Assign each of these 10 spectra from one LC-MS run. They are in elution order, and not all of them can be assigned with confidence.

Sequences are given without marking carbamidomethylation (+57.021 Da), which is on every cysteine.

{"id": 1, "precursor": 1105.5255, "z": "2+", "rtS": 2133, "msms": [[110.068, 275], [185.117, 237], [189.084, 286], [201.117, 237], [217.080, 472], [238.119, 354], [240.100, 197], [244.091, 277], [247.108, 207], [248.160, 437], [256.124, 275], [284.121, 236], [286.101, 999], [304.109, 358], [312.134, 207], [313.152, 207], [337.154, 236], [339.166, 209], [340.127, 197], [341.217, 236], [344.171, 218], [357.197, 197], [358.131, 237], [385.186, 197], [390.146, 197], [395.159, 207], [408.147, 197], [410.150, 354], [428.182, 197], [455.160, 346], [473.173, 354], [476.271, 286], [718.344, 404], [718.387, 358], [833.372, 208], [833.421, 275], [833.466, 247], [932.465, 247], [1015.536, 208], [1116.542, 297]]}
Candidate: TDSTSNGPSALTM[+15.9949]VNGGQDLTK
How sure: possible
Alternatives: TDSVSDGPSALTM[+15.9949]VNGGQDLTK at M+1 [unlikely]
The fragments do not clearly separate these candidates.
Observed mass: 2209.036 Da
Peak identities, taking the likeliest candidate: {"a(2)": 189.084, "b(2)": 217.080, "y(2)": 248.160, "b(3)-H2O": 286.101, "b(3)": 304.109, "GPSA internal": 313.152, "y(4)": 476.271, "y(7)": 718.387}

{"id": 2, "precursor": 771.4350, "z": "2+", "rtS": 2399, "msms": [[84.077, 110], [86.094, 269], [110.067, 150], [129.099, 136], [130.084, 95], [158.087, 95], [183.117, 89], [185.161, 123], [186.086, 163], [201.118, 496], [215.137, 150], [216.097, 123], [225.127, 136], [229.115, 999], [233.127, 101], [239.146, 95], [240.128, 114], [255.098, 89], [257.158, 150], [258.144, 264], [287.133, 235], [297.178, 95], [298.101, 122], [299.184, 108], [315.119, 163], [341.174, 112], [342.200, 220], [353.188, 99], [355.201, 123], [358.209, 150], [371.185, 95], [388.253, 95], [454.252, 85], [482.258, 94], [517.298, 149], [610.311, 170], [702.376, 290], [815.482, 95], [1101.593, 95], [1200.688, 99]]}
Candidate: VELVTNALGQEIQK
How sure: probable
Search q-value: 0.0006; Observed mass: 1540.855 Da
Peak identities: {"Imm-L/I": 86.094, "b(2)": 229.115, "y(2)-H2O": 257.158, "y(2)-NH3": 258.144, "TNA internal": 287.133, "b(3)": 342.200, "y(3)": 388.253, "y(4)": 517.298, "y(6)": 702.376, "y(10)": 1101.593}

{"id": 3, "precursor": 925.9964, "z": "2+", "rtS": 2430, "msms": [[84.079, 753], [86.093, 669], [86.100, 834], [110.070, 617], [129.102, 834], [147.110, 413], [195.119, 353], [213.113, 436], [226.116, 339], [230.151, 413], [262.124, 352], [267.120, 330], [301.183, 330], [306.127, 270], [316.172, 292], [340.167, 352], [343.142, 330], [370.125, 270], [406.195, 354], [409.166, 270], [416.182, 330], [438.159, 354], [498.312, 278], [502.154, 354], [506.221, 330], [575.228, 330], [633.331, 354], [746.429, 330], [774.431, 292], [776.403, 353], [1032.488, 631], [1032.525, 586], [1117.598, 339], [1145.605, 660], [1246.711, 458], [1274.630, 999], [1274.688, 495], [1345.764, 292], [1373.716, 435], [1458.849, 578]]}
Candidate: IIDRFESNGLEVIAM[+15.9949]K
How sure: probable
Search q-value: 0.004; Protein: Nucleoside diphosphate kinase (ndk, A0A3S3CJ94); Observed mass: 1849.978 Da
Peak identities: {"Imm-L/I": 86.100, "y(1)-H2O": 129.102, "y(1)": 147.110, "y(2)-CH4SO": 230.151, "b(4)": 498.312, "a(6)": 746.429, "b(6)": 774.431, "b(9)": 1032.525, "b(10)": 1145.605, "b(11)": 1274.630, "b(12)": 1373.716}

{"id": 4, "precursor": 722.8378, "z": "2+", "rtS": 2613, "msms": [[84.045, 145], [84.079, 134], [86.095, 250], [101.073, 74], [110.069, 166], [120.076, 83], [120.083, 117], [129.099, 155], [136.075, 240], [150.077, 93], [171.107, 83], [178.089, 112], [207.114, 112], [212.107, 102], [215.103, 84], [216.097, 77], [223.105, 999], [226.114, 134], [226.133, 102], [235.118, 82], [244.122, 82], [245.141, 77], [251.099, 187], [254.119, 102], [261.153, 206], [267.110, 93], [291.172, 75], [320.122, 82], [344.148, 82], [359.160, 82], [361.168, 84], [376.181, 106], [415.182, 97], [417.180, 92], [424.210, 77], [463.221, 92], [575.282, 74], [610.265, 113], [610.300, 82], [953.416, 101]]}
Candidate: SYAGLEDVFSDNK
How sure: probable
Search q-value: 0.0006; Observed mass: 1443.661 Da
Peak identities: {"Imm-E-H2O": 84.045, "Imm-K-NH3": 84.079, "Imm-L/I": 86.095, "Imm-F": 120.083, "Imm-Y": 136.075, "DV internal": 215.103, "a(2)": 223.105, "b(2)": 251.099, "y(2)": 261.153, "y(3)-NH3": 359.160, "y(3)": 376.181, "GLED internal": 415.182, "y(4)": 463.221, "y(8)": 953.416}

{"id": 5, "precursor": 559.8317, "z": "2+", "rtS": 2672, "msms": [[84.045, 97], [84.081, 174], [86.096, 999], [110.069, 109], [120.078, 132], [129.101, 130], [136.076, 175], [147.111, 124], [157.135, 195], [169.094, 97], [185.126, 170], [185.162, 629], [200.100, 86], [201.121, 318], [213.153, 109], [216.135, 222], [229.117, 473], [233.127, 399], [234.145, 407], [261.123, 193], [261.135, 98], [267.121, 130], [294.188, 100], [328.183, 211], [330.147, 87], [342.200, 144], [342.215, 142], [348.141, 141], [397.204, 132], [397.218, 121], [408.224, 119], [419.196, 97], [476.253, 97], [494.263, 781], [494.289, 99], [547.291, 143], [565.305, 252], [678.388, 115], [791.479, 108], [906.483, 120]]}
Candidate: VIDLLAPYSK
How sure: confident
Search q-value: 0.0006; Protein: ATP synthase subunit beta (atpD, P55988); Observed mass: 1117.649 Da
Peak identities: {"Imm-K-NH3": 84.081, "Imm-L/I": 86.096, "y(1)-H2O": 129.101, "Imm-Y": 136.076, "y(1)": 147.111, "a(2)": 185.162, "ID-CO internal": 201.121, "y(2)-H2O": 216.135, "ID internal": 229.117, "PY-CO internal": 233.127, "y(2)": 234.145, "PY internal": 261.123, "b(3)": 328.183, "IDL internal": 342.200, "y(3)": 397.204, "y(4)-H2O": 476.253, "y(4)": 494.263, "y(5)-H2O": 547.291, "y(5)": 565.305, "y(6)": 678.388, "y(7)": 791.479, "y(8)": 906.483}

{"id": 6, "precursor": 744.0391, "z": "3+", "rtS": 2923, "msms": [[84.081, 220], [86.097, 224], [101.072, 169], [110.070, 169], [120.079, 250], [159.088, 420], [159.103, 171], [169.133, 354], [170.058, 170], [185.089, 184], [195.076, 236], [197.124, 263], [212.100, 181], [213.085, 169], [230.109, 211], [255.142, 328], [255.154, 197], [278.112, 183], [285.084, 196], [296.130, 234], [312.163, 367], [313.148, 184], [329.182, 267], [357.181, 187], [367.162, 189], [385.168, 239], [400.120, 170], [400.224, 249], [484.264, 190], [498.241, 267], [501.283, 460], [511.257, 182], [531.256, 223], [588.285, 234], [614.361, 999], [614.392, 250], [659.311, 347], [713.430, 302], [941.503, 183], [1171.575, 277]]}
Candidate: QTTAFGAPVWDDNNVITAGPR
How sure: probable
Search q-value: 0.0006; Protein: Catalase (katA, P77872); Observed mass: 2229.095 Da
Peak identities: {"Imm-L/I": 86.097, "a(1)": 101.072, "Imm-F": 120.079, "b(2)-H2O": 212.100, "b(2)-NH3": 213.085, "y(2)-NH3": 255.142, "y(3)-NH3": 312.163, "b(3)-H2O": 313.148, "b(4)-NH3": 385.168, "y(4)": 400.224, "y(5)": 501.283, "b(5)-H2O": 531.256, "b(6)-H2O": 588.285, "y(6)": 614.361, "b(7)-H2O": 659.311, "y(7)": 713.430, "y(9)": 941.503, "y(11)": 1171.575}

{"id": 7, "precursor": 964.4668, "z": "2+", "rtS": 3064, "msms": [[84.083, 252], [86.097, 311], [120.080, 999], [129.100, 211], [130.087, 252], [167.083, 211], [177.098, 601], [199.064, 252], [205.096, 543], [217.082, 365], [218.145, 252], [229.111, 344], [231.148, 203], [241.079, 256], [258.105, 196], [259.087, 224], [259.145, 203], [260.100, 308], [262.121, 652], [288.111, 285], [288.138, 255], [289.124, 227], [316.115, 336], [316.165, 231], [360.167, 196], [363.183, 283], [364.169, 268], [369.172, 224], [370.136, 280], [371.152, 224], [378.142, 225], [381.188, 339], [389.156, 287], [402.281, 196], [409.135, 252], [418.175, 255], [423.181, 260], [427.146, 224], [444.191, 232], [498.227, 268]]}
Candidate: GFGFVEMQEEGVSEAIAK
How sure: possible
Observed mass: 1926.919 Da
Peak identities: {"Imm-L/I": 86.097, "Imm-F": 120.080, "y(1)-NH3": 130.087, "b(2)": 205.096, "b(3)": 262.121, "EEG internal": 316.115}

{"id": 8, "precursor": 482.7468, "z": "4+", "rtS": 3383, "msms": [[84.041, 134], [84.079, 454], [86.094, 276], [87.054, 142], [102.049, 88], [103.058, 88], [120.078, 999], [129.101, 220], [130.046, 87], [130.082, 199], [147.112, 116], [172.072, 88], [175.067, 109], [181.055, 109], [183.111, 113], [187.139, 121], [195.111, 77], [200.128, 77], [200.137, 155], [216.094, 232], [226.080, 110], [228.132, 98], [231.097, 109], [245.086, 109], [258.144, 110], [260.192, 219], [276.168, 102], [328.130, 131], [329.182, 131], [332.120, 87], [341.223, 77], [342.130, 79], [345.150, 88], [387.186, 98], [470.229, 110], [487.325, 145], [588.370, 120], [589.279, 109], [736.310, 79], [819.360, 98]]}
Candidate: DSFKEETLENFTNLLK
How sure: probable
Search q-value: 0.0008; Observed mass: 1926.958 Da
Peak identities: {"Imm-K-NH3": 84.079, "Imm-L/I": 86.094, "Imm-N": 87.054, "Imm-F": 120.078, "y(1)-H2O": 129.101, "y(1)": 147.112, "y(3)++": 187.139, "y(2)": 260.192, "b(3)-H2O": 332.120, "y(4)": 487.325, "y(5)": 588.370, "b(6)": 736.310, "b(7)-H2O": 819.360}

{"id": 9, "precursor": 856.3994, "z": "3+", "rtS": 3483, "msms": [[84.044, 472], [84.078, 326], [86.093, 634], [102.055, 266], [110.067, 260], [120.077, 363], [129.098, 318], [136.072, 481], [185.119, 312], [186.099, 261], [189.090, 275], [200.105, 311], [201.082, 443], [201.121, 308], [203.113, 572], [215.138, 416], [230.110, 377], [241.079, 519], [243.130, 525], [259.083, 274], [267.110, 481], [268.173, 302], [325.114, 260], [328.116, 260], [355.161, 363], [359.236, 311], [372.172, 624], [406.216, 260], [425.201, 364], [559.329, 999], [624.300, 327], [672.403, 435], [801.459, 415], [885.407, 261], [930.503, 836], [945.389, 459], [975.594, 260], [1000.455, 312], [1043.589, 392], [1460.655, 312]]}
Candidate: M[+15.9949]FDSRYEFSSEELEEIAEIAR
How sure: probable
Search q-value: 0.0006; Protein: Oxygen-insensitive NADPH nitroreductase (rdxA, A0A1B4Z354); Observed mass: 2566.176 Da
Peak identities: {"Imm-E": 102.055, "y(5)": 559.329, "y(7)": 801.459, "y(8)": 930.503, "b(7)": 945.389, "y(9)": 1043.589}

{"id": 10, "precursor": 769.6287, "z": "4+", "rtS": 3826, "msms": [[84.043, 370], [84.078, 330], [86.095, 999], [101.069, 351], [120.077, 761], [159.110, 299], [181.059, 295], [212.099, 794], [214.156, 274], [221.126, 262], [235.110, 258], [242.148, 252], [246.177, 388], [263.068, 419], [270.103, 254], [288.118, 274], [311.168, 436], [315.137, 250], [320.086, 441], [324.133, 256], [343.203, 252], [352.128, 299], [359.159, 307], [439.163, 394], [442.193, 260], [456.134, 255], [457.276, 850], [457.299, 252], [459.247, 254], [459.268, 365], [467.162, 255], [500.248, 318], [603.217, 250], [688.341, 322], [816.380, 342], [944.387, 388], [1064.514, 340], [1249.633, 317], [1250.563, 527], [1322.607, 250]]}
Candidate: SVDM[+15.9949]GFFSGIQLAGETFQSTLRDDPNVK
How sure: possible
Observed mass: 3074.486 Da
Peak identities: {"Imm-L/I": 86.095, "Imm-Q": 101.069, "a(2)": 159.110, "LAG internal": 242.148, "y(2)": 246.177, "GET internal": 288.118, "y(3)-NH3": 343.203, "b(5)-CH4SO": 442.193, "y(4)": 457.276, "DM[+15.9949]GF internal": 467.162, "LRDD internal": 500.248, "b(9)": 944.387}

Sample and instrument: Experimental condition: organism: Helicobacter pylori. Proteolytic enzyme: trypsin.